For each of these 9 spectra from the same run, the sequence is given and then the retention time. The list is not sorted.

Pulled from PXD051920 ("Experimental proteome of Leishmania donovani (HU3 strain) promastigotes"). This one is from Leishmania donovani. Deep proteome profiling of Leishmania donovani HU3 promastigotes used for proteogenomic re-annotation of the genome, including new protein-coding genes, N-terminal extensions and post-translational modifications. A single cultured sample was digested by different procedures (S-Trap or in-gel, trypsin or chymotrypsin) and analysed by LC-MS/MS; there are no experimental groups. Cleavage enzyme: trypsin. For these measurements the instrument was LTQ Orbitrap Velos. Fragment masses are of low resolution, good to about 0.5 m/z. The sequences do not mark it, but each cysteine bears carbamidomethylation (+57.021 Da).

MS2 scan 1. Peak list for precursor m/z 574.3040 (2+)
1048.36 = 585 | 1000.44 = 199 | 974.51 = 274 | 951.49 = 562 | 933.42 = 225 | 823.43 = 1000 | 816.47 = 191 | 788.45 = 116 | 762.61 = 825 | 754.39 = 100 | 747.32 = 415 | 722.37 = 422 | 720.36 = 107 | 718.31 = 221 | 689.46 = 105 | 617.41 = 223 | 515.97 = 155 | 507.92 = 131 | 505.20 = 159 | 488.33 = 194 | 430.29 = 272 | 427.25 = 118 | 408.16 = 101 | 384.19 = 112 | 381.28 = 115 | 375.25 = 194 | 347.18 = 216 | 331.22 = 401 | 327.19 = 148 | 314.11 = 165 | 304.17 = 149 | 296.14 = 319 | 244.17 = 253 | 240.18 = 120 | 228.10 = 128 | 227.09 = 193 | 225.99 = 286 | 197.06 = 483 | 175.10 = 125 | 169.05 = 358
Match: VPQTYEVSPK (99%)
Identified fragments:
1048.36 = 585 [y9] | 1000.44 = 199 [n/a] | 974.51 = 274 [n/a] | 951.49 = 562 [y8] | 933.42 = 225 [y8-18] | 823.43 = 1000 [y7] | 816.47 = 191 [n/a] | 788.45 = 116 [n/a] | 762.61 = 825 [n/a] | 754.39 = 100 [n/a] | 747.32 = 415 [n/a] | 722.37 = 422 [y6] | 720.36 = 107 [n/a] | 718.31 = 221 [b6] | 689.46 = 105 [n/a] | 617.41 = 223 [n/a] | 515.97 = 155 [n/a] | 507.92 = 131 [n/a] | 505.20 = 159 [n/a] | 488.33 = 194 [n/a] | 430.29 = 272 [y4] | 427.25 = 118 [n/a] | 408.16 = 101 [b4-18] | 384.19 = 112 [n/a] | 381.28 = 115 [n/a] | 375.25 = 194 [n/a] | 347.18 = 216 [n/a] | 331.22 = 401 [y3] | 327.19 = 148 [n/a] | 314.11 = 165 [y3-17] | 304.17 = 149 [n/a] | 296.14 = 319 [n/a] | 244.17 = 253 [y2] | 240.18 = 120 [n/a] | 228.10 = 128 [n/a] | 227.09 = 193 [n/a] | 225.99 = 286 [n/a] | 197.06 = 483 [b2] | 175.10 = 125 [n/a] | 169.05 = 358 [a2]
Recorded at 52.3 min

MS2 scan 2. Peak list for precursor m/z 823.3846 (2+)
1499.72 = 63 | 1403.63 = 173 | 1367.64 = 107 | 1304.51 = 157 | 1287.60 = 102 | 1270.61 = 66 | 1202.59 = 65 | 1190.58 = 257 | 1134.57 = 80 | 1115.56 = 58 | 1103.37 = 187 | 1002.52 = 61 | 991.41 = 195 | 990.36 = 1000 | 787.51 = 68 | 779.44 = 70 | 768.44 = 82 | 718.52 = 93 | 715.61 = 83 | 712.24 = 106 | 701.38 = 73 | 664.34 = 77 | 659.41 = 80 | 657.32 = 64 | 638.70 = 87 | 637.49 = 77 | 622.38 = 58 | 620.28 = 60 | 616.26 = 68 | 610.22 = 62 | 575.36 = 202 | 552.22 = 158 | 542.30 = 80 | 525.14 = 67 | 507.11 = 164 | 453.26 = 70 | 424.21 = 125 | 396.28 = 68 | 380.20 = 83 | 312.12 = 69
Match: ELVNSIYDCQYNK (99%)
Identified fragments:
1499.72 = 63 [n/a] | 1403.63 = 173 [y11] | 1367.64 = 107 [b11-18] | 1304.51 = 157 [y10] | 1287.60 = 102 [n/a] | 1270.61 = 66 [n/a] | 1202.59 = 65 [n/a] | 1190.58 = 257 [y9] | 1134.57 = 80 [n/a] | 1115.56 = 58 [n/a] | 1103.37 = 187 [y8] | 1002.52 = 61 [n/a] | 991.41 = 195 [y7 iso1] | 990.36 = 1000 [y7] | 787.51 = 68 [n/a] | 779.44 = 70 [n/a] | 768.44 = 82 [n/a] | 718.52 = 93 [n/a] | 715.61 = 83 [n/a] | 712.24 = 106 [y5] | 701.38 = 73 [n/a] | 664.34 = 77 [n/a] | 659.41 = 80 [n/a] | 657.32 = 64 [n/a] | 638.70 = 87 [n/a] | 637.49 = 77 [n/a] | 622.38 = 58 [n/a] | 620.28 = 60 [n/a] | 616.26 = 68 [n/a] | 610.22 = 62 [n/a] | 575.36 = 202 [n/a] | 552.22 = 158 [y4] | 542.30 = 80 [n/a] | 525.14 = 67 [b5-18] | 507.11 = 164 [n/a] | 453.26 = 70 [n/a] | 424.21 = 125 [y3] | 396.28 = 68 [n/a] | 380.20 = 83 [n/a] | 312.12 = 69 [n/a]
Recorded at 104.2 min

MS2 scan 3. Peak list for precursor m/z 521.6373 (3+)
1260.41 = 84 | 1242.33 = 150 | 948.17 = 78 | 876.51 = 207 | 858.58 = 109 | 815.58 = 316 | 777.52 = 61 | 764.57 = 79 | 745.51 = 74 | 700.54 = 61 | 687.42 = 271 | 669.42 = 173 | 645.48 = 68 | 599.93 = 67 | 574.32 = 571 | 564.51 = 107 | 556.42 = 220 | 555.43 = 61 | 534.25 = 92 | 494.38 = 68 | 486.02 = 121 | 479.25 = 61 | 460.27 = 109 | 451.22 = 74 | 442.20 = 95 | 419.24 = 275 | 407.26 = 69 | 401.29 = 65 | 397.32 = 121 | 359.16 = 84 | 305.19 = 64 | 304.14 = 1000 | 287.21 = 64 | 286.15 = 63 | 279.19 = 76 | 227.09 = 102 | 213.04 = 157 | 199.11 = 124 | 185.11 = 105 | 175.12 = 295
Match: VITATYNILNTALR (99%)
Identified fragments:
1260.41 = 84 [n/a] | 1242.33 = 150 [n/a] | 948.17 = 78 [n/a] | 876.51 = 207 [b8] | 858.58 = 109 [n/a] | 815.58 = 316 [n/a] | 777.52 = 61 [n/a] | 764.57 = 79 [n/a] | 745.51 = 74 [b7-18] | 700.54 = 61 [n/a] | 687.42 = 271 [y6] | 669.42 = 173 [y6-18] | 645.48 = 68 [n/a] | 599.93 = 67 [n/a] | 574.32 = 571 [y5] | 564.51 = 107 [n/a] | 556.42 = 220 [n/a] | 555.43 = 61 [n/a] | 534.25 = 92 [n/a] | 494.38 = 68 [n/a] | 486.02 = 121 [n/a] | 479.25 = 61 [n/a] | 460.27 = 109 [y4] | 451.22 = 74 [n/a] | 442.20 = 95 [y4-18] | 419.24 = 275 [n/a] | 407.26 = 69 [n/a] | 401.29 = 65 [n/a] | 397.32 = 121 [n/a] | 359.16 = 84 [y3] | 305.19 = 64 [n/a] | 304.14 = 1000 [n/a] | 287.21 = 64 [n/a] | 286.15 = 63 [a3] | 279.19 = 76 [n/a] | 227.09 = 102 [n/a] | 213.04 = 157 [b2] | 199.11 = 124 [n/a] | 185.11 = 105 [a2] | 175.12 = 295 [y1]
Recorded at 154.1 min

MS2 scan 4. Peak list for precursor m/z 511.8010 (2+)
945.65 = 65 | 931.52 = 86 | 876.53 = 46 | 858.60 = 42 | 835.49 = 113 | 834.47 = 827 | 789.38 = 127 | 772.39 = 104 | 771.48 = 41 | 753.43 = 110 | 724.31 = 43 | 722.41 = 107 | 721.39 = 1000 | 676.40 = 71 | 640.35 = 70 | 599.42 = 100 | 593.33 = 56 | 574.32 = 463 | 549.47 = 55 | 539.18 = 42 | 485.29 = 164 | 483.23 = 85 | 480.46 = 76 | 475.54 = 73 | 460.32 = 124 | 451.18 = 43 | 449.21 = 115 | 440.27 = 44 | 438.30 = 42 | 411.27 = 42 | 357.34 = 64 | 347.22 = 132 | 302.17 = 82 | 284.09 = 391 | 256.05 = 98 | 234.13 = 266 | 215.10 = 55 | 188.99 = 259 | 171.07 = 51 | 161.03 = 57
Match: STLFNILSK (99%)
Identified fragments:
945.65 = 65 [n/a] | 931.52 = 86 [n/a] | 876.53 = 46 [b8] | 858.60 = 42 [n/a] | 835.49 = 113 [y7 iso1] | 834.47 = 827 [y7] | 789.38 = 127 [b7] | 772.39 = 104 [b7-17] | 771.48 = 41 [b7-18] | 753.43 = 110 [n/a] | 724.31 = 43 [n/a] | 722.41 = 107 [y6 iso1] | 721.39 = 1000 [y6] | 676.40 = 71 [b6] | 640.35 = 70 [n/a] | 599.42 = 100 [n/a] | 593.33 = 56 [n/a] | 574.32 = 463 [y5] | 549.47 = 55 [n/a] | 539.18 = 42 [n/a] | 485.29 = 164 [n/a] | 483.23 = 85 [n/a] | 480.46 = 76 [n/a] | 475.54 = 73 [n/a] | 460.32 = 124 [y4] | 451.18 = 43 [n/a] | 449.21 = 115 [b4] | 440.27 = 44 [n/a] | 438.30 = 42 [n/a] | 411.27 = 42 [n/a] | 357.34 = 64 [n/a] | 347.22 = 132 [y3] | 302.17 = 82 [b3] | 284.09 = 391 [b3-18] | 256.05 = 98 [n/a] | 234.13 = 266 [y2] | 215.10 = 55 [n/a] | 188.99 = 259 [b2] | 171.07 = 51 [b2-18] | 161.03 = 57 [a2]
Recorded at 146.0 min

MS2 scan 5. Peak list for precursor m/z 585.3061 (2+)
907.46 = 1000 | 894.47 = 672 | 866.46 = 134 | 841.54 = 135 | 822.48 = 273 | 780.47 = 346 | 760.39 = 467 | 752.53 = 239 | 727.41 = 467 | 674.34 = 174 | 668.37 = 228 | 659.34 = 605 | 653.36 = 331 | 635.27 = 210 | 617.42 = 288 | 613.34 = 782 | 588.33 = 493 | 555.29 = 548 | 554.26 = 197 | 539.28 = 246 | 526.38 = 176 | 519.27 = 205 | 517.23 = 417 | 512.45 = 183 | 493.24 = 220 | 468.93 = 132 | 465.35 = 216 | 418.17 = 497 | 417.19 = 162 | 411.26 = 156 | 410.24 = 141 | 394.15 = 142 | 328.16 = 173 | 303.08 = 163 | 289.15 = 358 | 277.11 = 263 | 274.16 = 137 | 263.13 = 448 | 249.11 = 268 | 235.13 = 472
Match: VYFTAAVENR (99%)
Identified fragments:
907.46 = 1000 [y8] | 894.47 = 672 [n/a] | 866.46 = 134 [n/a] | 841.54 = 135 [n/a] | 822.48 = 273 [n/a] | 780.47 = 346 [n/a] | 760.39 = 467 [y7] | 752.53 = 239 [b7] | 727.41 = 467 [n/a] | 674.34 = 174 [n/a] | 668.37 = 228 [n/a] | 659.34 = 605 [y6] | 653.36 = 331 [b6] | 635.27 = 210 [b6-18] | 617.42 = 288 [n/a] | 613.34 = 782 [n/a] | 588.33 = 493 [y5] | 555.29 = 548 [n/a] | 554.26 = 197 [a5] | 539.28 = 246 [n/a] | 526.38 = 176 [n/a] | 519.27 = 205 [n/a] | 517.23 = 417 [y4] | 512.45 = 183 [n/a] | 493.24 = 220 [b4-18] | 468.93 = 132 [n/a] | 465.35 = 216 [n/a] | 418.17 = 497 [y3] | 417.19 = 162 [n/a] | 411.26 = 156 [n/a] | 410.24 = 141 [b3] | 394.15 = 142 [n/a] | 328.16 = 173 [n/a] | 303.08 = 163 [n/a] | 289.15 = 358 [y2] | 277.11 = 263 [n/a] | 274.16 = 137 [n/a] | 263.13 = 448 [b2] | 249.11 = 268 [n/a] | 235.13 = 472 [a2]
Recorded at 88.3 min

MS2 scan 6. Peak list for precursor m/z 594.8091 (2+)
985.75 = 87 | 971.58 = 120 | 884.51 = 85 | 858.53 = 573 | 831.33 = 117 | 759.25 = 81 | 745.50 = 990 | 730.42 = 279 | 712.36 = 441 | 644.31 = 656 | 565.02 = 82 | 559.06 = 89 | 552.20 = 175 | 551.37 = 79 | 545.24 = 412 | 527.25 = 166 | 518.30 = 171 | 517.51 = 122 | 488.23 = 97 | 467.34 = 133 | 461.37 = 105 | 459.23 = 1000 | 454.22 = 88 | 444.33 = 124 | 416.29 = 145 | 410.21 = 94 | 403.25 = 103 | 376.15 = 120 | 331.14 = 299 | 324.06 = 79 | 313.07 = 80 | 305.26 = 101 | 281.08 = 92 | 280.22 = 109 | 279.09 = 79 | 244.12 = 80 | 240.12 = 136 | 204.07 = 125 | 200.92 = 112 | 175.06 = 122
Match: GCLLTGQPGTGK (99%)
Identified fragments:
985.75 = 87 [n/a] | 971.58 = 120 [y10] | 884.51 = 85 [b9] | 858.53 = 573 [y9] | 831.33 = 117 [n/a] | 759.25 = 81 [n/a] | 745.50 = 990 [y8] | 730.42 = 279 [b7] | 712.36 = 441 [b7-18] | 644.31 = 656 [y7] | 565.02 = 82 [n/a] | 559.06 = 89 [n/a] | 552.20 = 175 [n/a] | 551.37 = 79 [n/a] | 545.24 = 412 [b5] | 527.25 = 166 [b5-18] | 518.30 = 171 [n/a] | 517.51 = 122 [n/a] | 488.23 = 97 [n/a] | 467.34 = 133 [n/a] | 461.37 = 105 [n/a] | 459.23 = 1000 [y5] | 454.22 = 88 [n/a] | 444.33 = 124 [b4] | 416.29 = 145 [a4] | 410.21 = 94 [n/a] | 403.25 = 103 [n/a] | 376.15 = 120 [n/a] | 331.14 = 299 [b3] | 324.06 = 79 [n/a] | 313.07 = 80 [b3-18] | 305.26 = 101 [y3] | 281.08 = 92 [n/a] | 280.22 = 109 [n/a] | 279.09 = 79 [n/a] | 244.12 = 80 [n/a] | 240.12 = 136 [n/a] | 204.07 = 125 [y2] | 200.92 = 112 [n/a] | 175.06 = 122 [n/a]
Recorded at 57.9 min

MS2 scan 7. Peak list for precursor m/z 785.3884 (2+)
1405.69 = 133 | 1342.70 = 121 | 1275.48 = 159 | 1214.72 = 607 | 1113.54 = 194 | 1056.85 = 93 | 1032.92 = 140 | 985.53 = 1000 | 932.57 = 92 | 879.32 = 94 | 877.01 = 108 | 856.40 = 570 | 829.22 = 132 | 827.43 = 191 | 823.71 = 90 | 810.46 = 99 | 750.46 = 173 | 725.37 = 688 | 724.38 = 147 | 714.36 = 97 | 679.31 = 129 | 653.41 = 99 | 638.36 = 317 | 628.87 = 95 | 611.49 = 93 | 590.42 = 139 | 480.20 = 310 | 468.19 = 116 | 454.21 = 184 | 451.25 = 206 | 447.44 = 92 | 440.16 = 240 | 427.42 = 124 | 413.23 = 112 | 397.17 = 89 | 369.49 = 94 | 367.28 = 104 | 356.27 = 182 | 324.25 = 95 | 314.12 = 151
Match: INQTQEMSSAGYIK (99%)
Identified fragments:
1405.69 = 133 [b13-18] | 1342.70 = 121 [y12] | 1275.48 = 159 [n/a] | 1214.72 = 607 [y11] | 1113.54 = 194 [y10] | 1056.85 = 93 [n/a] | 1032.92 = 140 [n/a] | 985.53 = 1000 [y9] | 932.57 = 92 [b8] | 879.32 = 94 [n/a] | 877.01 = 108 [n/a] | 856.40 = 570 [y8] | 829.22 = 132 [n/a] | 827.43 = 191 [b7-18] | 823.71 = 90 [n/a] | 810.46 = 99 [n/a] | 750.46 = 173 [n/a] | 725.37 = 688 [y7] | 724.38 = 147 [n/a] | 714.36 = 97 [b6] | 679.31 = 129 [n/a] | 653.41 = 99 [n/a] | 638.36 = 317 [y6] | 628.87 = 95 [n/a] | 611.49 = 93 [n/a] | 590.42 = 139 [n/a] | 480.20 = 310 [y4] | 468.19 = 116 [n/a] | 454.21 = 184 [n/a] | 451.25 = 206 [n/a] | 447.44 = 92 [n/a] | 440.16 = 240 [b4-17] | 427.42 = 124 [n/a] | 413.23 = 112 [n/a] | 397.17 = 89 [n/a] | 369.49 = 94 [n/a] | 367.28 = 104 [n/a] | 356.27 = 182 [b3] | 324.25 = 95 [n/a] | 314.12 = 151 [n/a]
Recorded at 78.3 min

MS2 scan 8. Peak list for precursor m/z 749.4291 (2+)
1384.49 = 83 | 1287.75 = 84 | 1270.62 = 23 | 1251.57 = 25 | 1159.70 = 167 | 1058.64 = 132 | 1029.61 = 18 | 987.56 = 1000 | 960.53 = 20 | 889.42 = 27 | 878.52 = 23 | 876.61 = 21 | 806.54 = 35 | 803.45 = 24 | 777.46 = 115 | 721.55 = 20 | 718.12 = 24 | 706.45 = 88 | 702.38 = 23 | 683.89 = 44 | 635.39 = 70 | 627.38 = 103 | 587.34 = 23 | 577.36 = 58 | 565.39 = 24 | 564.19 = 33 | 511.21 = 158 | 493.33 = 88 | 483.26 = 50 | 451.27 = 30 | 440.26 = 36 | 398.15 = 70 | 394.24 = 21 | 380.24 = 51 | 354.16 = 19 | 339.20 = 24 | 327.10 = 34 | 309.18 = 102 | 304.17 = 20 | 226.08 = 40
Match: IPQTAPIAAALFER (99%)
Identified fragments:
1384.49 = 83 [n/a] | 1287.75 = 84 [y12] | 1270.62 = 23 [y12-17] | 1251.57 = 25 [n/a] | 1159.70 = 167 [y11] | 1058.64 = 132 [y10] | 1029.61 = 18 [b11-18] | 987.56 = 1000 [y9] | 960.53 = 20 [n/a] | 889.42 = 27 [n/a] | 878.52 = 23 [n/a] | 876.61 = 21 [n/a] | 806.54 = 35 [n/a] | 803.45 = 24 [n/a] | 777.46 = 115 [y7] | 721.55 = 20 [b7] | 718.12 = 24 [n/a] | 706.45 = 88 [y6] | 702.38 = 23 [n/a] | 683.89 = 44 [y13-18^2] | 635.39 = 70 [y5] | 627.38 = 103 [n/a] | 587.34 = 23 [n/a] | 577.36 = 58 [n/a] | 565.39 = 24 [n/a] | 564.19 = 33 [n/a] | 511.21 = 158 [b5] | 493.33 = 88 [b5-18] | 483.26 = 50 [a5] | 451.27 = 30 [y3] | 440.26 = 36 [b4] | 398.15 = 70 [n/a] | 394.24 = 21 [n/a] | 380.24 = 51 [y7-18^2] | 354.16 = 19 [n/a] | 339.20 = 24 [b3] | 327.10 = 34 [n/a] | 309.18 = 102 [n/a] | 304.17 = 20 [y2] | 226.08 = 40 [n/a]
Recorded at 156.8 min

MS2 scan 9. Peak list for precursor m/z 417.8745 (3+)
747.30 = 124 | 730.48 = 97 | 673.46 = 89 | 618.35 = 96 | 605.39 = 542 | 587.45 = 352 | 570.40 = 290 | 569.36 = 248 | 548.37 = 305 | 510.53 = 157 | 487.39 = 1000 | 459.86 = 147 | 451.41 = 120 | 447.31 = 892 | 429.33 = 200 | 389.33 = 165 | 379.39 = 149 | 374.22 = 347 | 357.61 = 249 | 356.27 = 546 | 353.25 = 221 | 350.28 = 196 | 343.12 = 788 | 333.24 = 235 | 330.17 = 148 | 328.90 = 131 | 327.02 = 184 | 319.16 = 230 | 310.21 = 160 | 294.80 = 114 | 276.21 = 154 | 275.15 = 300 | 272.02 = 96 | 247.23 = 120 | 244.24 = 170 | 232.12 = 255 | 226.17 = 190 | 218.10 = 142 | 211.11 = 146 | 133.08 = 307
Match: HHVLCGTNTGR (99%)
Identified fragments:
747.30 = 124 [n/a] | 730.48 = 97 [n/a] | 673.46 = 89 [n/a] | 618.35 = 96 [n/a] | 605.39 = 542 [y6] | 587.45 = 352 [n/a] | 570.40 = 290 [n/a] | 569.36 = 248 [n/a] | 548.37 = 305 [y5] | 510.53 = 157 [n/a] | 487.39 = 1000 [b4] | 459.86 = 147 [n/a] | 451.41 = 120 [b8-18^2] | 447.31 = 892 [y4] | 429.33 = 200 [n/a] | 389.33 = 165 [n/a] | 379.39 = 149 [n/a] | 374.22 = 347 [b3] | 357.61 = 249 [n/a] | 356.27 = 546 [b3-18] | 353.25 = 221 [n/a] | 350.28 = 196 [n/a] | 343.12 = 788 [n/a] | 333.24 = 235 [y3] | 330.17 = 148 [n/a] | 328.90 = 131 [n/a] | 327.02 = 184 [n/a] | 319.16 = 230 [n/a] | 310.21 = 160 [n/a] | 294.80 = 114 [n/a] | 276.21 = 154 [n/a] | 275.15 = 300 [b2] | 272.02 = 96 [n/a] | 247.23 = 120 [a2] | 244.24 = 170 [b4^2] | 232.12 = 255 [y2] | 226.17 = 190 [n/a] | 218.10 = 142 [n/a] | 211.11 = 146 [n/a] | 133.08 = 307 [n/a]
Recorded at 16.5 min